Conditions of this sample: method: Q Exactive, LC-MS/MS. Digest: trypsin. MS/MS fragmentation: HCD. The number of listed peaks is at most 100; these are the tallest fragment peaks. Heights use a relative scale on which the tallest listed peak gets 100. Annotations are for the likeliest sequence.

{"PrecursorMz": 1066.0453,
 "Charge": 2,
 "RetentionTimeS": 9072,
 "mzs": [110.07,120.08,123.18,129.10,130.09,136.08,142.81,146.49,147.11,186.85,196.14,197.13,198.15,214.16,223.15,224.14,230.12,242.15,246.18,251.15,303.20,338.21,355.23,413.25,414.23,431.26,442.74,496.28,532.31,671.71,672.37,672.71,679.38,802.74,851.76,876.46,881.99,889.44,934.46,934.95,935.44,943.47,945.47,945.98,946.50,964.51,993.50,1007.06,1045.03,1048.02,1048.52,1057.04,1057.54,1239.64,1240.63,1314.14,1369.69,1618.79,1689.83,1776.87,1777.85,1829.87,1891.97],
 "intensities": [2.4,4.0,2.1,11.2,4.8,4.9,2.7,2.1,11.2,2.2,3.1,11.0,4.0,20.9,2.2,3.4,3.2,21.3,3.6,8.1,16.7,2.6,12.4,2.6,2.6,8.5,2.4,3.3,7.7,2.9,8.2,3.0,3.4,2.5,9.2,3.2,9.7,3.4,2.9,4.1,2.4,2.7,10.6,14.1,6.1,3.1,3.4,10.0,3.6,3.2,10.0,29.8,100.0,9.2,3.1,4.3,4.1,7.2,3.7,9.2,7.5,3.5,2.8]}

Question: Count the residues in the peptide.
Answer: Residues: 18.

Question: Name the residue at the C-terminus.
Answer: Lysine [K].

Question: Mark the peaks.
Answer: [(120.08, "imm. F"), (129.10, "y(1)-H2O"), (130.09, "y(1)-NH3"), (136.08, "imm. Y"), (147.11, "y(1)"), (214.16, "a(2)"), (224.14, "b(2)-H2O"), (230.12, "TQ internal"), (242.15, "b(2)"), (246.18, "y(2)"), (303.20, "y(3)"), (338.21, "b(3)-NH3"), (355.23, "b(3)"), (413.25, "y(4)-H2O"), (414.23, "y(4)-NH3"), (431.26, "y(4)"), (496.28, "b(5)-NH3"), (532.31, "y(5)"), (679.38, "y(6)"), (934.46, "b(16)-H2O++"), (934.95, "b(16)-NH3++"), (943.47, "b(16)++"), (945.47, "y(16)++"), (945.98, "y(16)++ isotope"), (946.50, "y(8)-H2O"), (964.51, "y(8)"), (993.50, "y(17)-NH3++"), (1057.04, "prec-H2O++"), (1057.54, "prec-NH3++"), (1239.64, "y(10)"), (1618.79, "y(13)"), (1689.83, "y(14)"), (1776.87, "y(15)")]

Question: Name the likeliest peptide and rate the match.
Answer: QLLSASYEFQREFTQGVK [very high, 99%]

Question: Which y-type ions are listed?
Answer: y1, y2, y3, y4, y5, y6, y8, y10, y13, y14, y15 and y16.

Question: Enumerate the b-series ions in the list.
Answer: b2, b3 and b16.